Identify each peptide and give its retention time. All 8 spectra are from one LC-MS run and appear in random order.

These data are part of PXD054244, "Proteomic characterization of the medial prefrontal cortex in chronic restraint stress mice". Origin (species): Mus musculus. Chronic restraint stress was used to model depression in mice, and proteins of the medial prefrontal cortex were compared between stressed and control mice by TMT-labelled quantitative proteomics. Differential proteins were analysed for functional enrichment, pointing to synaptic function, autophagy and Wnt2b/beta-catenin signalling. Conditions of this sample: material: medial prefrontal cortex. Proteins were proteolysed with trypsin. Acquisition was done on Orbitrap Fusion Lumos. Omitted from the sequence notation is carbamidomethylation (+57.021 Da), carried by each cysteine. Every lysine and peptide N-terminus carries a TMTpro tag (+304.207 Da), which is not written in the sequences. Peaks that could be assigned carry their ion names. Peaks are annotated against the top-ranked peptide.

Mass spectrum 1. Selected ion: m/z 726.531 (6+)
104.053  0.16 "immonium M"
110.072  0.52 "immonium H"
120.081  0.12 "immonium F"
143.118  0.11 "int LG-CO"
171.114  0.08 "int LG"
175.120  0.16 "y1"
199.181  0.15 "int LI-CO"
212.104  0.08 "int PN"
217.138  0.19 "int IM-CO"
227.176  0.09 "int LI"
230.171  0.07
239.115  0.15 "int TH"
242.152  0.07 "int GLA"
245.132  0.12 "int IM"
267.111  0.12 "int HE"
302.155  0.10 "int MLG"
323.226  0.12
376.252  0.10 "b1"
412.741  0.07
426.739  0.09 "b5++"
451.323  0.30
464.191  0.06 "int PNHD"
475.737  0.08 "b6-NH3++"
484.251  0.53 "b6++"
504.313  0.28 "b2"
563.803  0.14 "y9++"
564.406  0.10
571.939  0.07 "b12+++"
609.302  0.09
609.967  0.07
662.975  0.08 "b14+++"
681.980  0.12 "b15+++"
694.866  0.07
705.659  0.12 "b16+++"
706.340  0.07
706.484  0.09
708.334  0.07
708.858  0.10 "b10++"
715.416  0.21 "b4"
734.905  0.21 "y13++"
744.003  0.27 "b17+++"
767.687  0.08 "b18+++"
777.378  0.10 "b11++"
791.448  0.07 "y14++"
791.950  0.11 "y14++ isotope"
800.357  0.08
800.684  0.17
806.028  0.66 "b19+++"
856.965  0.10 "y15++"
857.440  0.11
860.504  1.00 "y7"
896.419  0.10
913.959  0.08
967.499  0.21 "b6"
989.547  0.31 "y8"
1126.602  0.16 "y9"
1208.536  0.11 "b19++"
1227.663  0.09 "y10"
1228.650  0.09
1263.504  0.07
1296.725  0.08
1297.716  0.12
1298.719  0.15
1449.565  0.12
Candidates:
1. AQPNHDPNTHHCLCGADADLIMLGLATHEPNFTIIR (very strong)
Recorded at 48.7 min

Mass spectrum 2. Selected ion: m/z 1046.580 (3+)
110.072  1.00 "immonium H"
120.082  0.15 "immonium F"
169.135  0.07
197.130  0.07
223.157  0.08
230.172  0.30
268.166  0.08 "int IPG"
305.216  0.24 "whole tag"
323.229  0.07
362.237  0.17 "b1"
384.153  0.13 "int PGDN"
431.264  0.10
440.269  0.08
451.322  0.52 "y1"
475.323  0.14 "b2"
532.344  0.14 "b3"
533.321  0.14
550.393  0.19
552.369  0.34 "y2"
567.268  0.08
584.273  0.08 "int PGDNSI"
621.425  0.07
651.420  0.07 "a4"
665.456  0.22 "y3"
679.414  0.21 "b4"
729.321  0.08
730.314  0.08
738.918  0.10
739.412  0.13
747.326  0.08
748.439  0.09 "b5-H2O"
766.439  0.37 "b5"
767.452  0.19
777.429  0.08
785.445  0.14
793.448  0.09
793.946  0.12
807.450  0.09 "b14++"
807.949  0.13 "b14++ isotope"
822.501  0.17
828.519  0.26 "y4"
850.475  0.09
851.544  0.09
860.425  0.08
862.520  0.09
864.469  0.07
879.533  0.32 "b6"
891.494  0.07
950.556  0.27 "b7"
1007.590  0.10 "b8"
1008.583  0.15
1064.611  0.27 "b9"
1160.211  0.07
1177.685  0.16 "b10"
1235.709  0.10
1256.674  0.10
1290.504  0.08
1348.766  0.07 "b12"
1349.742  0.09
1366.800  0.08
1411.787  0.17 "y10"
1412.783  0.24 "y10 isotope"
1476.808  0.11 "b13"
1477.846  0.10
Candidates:
1. GLGFSIAGGIGNQHIPGDNSIYITK (very strong)
Recorded at 48.0 min

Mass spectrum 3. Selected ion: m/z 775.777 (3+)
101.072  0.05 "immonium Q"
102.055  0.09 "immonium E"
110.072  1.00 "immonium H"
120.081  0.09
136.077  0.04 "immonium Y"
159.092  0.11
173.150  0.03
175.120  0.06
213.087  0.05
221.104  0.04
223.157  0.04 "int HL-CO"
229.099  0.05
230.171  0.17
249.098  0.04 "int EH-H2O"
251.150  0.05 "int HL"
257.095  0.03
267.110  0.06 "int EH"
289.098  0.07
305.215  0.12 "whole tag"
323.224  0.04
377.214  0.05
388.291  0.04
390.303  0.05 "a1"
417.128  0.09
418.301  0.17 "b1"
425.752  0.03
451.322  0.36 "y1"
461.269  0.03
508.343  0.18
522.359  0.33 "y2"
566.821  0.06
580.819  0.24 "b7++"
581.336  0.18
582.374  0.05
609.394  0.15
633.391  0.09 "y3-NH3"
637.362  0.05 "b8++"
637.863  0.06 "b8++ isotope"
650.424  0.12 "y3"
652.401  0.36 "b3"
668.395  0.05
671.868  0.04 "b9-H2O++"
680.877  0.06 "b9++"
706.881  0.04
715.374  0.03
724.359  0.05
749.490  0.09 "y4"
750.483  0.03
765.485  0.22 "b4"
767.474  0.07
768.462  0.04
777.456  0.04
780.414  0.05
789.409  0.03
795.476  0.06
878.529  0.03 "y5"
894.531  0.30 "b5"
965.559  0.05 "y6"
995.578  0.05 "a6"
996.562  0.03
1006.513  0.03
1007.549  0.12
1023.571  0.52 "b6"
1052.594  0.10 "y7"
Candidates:
1. LYALEEHLSSEVQAK (very strong)
Recorded at 47.8 min

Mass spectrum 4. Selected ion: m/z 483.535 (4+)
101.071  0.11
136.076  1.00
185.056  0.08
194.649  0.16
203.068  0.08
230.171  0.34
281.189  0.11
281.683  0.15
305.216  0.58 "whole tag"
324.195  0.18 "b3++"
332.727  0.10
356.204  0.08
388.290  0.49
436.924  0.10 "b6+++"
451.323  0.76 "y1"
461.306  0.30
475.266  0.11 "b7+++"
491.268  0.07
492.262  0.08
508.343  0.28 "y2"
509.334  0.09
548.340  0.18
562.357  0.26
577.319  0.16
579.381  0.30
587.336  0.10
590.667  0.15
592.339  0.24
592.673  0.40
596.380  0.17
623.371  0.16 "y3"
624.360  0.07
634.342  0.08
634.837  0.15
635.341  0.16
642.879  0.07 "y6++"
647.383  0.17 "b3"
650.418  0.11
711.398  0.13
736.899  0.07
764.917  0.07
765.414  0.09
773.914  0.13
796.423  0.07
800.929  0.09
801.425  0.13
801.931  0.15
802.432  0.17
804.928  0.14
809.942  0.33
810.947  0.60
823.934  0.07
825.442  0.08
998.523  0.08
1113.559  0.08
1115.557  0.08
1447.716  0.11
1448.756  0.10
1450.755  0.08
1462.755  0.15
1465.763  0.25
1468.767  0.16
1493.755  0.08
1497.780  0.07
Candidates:
1. RADKNDDGK (very strong)
Recorded at 19.4 min

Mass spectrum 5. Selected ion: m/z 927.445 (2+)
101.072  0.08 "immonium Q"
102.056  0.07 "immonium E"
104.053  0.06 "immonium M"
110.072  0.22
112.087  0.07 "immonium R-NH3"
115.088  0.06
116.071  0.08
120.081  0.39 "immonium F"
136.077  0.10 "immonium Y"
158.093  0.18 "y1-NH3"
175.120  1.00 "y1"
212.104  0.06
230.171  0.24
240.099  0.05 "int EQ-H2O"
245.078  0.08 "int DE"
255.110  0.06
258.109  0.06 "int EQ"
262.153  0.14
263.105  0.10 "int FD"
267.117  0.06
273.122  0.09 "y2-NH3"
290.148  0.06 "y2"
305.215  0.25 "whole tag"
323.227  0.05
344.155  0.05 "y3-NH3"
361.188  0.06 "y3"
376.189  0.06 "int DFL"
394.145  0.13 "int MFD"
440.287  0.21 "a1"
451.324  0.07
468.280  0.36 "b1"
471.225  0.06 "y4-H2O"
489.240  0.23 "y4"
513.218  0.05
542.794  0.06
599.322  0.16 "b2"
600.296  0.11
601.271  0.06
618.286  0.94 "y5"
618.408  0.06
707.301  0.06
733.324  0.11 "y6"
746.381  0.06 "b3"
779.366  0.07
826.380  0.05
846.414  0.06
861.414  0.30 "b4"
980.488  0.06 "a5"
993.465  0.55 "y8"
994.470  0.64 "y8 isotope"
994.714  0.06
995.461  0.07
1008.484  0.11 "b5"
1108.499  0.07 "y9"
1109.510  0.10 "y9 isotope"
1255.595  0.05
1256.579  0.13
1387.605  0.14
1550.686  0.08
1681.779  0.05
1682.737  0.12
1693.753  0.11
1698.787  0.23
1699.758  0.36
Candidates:
1. YMFDFLDEQADR (very strong)
Recorded at 56.9 min

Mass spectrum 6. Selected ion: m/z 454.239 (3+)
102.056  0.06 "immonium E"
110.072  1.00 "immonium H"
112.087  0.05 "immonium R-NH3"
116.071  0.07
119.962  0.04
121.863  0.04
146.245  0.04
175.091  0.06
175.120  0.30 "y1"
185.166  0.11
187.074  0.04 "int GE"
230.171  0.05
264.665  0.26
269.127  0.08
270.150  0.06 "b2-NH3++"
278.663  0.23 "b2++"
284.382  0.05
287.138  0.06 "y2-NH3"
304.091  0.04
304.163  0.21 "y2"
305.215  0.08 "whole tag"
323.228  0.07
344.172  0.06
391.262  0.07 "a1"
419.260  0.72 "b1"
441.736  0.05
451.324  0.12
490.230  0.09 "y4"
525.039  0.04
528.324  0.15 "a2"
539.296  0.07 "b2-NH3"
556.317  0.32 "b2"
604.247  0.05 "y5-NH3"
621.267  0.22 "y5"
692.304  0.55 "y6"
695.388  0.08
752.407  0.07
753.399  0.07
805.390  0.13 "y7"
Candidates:
1. NHLAMGEER (very strong)
Recorded at 21.0 min

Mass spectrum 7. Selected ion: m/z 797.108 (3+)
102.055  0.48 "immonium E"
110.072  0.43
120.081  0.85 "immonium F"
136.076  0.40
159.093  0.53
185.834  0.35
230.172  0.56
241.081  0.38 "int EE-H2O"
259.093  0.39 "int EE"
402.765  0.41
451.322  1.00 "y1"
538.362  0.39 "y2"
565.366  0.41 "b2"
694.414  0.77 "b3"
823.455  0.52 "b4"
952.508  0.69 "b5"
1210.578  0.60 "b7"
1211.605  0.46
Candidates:
1. FLEEEEEITINVTSK (very strong)
Recorded at 55.0 min

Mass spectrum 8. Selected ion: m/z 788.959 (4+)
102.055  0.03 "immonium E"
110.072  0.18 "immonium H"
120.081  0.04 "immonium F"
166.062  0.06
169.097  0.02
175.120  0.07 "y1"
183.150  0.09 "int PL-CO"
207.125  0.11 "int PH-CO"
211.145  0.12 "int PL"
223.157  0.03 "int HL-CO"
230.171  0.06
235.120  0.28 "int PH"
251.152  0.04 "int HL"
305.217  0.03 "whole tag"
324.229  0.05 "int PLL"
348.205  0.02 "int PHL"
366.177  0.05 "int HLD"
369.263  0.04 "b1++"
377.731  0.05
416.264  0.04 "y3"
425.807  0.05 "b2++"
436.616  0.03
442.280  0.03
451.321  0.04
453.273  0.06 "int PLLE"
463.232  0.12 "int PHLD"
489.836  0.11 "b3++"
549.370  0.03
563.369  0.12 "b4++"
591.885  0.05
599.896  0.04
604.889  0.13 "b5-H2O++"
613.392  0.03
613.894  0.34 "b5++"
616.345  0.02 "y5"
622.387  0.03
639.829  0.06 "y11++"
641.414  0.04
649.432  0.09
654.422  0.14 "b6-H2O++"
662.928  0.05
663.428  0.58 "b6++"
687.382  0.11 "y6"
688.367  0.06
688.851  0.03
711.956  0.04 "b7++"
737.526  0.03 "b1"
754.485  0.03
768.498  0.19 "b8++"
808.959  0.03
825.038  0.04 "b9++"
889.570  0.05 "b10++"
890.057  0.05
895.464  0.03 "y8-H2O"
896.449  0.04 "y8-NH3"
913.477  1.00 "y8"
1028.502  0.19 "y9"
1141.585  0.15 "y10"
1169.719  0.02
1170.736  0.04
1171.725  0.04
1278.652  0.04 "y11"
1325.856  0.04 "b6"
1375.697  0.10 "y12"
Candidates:
1. KIQFTVPLLEPHLDPEAAEQIR (very strong)
Recorded at 49.6 min